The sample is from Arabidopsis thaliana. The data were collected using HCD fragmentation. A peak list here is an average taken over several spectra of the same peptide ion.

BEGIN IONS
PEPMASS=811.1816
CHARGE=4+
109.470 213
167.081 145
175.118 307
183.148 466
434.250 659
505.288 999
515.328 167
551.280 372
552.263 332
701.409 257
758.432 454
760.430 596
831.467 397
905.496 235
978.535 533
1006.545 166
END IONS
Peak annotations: {"175.118": "y(1)", "515.328": "y(5)", "760.430": "y(8)", "831.467": "y(9)", "978.535": "y(10)", "434.250": "b(1)", "505.288": "b(2)", "701.409": "b(4)", "758.432": "b(5)", "905.496": "b(6)", "1006.545": "b(7)", "551.280": "internal PPQLD"}
Candidate: (itraq8)-EAPVGFTPPQLDPN(deam)TPSPIFAGSTGGLLR, probability 50% or (itraq8)-EAPVGFTPPQ(deam)LDPNTPSPIFAGSTGGLLR, probability 35%
Localization is not certain.